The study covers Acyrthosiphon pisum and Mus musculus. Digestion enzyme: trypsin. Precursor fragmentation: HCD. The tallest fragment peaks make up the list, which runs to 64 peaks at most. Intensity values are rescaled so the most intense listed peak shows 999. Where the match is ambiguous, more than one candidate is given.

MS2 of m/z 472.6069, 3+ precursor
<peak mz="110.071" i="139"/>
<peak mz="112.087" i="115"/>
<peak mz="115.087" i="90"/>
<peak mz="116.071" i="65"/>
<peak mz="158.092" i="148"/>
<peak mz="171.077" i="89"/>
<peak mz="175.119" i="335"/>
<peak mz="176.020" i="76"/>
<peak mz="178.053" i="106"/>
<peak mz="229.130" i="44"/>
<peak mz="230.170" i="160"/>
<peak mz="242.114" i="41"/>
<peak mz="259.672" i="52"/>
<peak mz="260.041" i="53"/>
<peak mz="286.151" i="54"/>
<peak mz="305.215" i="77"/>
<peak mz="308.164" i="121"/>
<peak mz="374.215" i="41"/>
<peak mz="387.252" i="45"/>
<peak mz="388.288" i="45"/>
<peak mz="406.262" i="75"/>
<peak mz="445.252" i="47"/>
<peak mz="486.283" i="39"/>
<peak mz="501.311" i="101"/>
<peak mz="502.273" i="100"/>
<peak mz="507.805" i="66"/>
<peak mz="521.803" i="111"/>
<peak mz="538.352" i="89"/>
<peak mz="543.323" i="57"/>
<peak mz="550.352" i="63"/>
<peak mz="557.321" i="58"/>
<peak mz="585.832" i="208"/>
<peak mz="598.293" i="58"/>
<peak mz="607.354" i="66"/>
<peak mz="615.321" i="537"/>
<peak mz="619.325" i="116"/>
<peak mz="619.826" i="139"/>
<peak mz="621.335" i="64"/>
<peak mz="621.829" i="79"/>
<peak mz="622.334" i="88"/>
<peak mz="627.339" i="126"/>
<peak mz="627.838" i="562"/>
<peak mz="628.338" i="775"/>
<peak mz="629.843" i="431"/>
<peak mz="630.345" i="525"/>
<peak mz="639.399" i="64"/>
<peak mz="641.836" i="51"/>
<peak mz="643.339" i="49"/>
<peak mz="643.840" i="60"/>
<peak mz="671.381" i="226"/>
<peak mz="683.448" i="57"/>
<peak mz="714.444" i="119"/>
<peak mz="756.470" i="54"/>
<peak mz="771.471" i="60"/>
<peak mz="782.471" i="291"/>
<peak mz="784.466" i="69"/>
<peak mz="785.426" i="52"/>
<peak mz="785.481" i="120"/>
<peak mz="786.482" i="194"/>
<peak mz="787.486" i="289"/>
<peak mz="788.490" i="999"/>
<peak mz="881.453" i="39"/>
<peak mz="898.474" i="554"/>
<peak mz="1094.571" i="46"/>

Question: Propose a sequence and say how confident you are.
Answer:
- [+304.2071]-GRP[+15.9949]GLP[+15.9949]GAAGAR - 90%

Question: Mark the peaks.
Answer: 112.09 [R-NH3 immonium], 158.09 [y1-NH3], 175.12 [y1], 229.13 [y2-NH3], 242.11 [internal-P[+15.9949]GA], 259.67 [b2(2+)], 286.15 [y3-NH3], 305.22 [cleaved tag], 308.16 [y7(2+)], 374.22 [y4], 445.25 [y5], 486.28 [b7(2+)], 501.31 [b2-NH3], 502.27 [y6], 521.80 [b8(2+)], 557.32 [b9(2+)], 585.83 [b10(2+)], 598.29 [y7-NH3], 615.32 [y7], 671.38 [b4-NH3], 784.47 [b5-NH3], 785.43 [y9], 881.45 [y10-NH3], 898.47 [y10]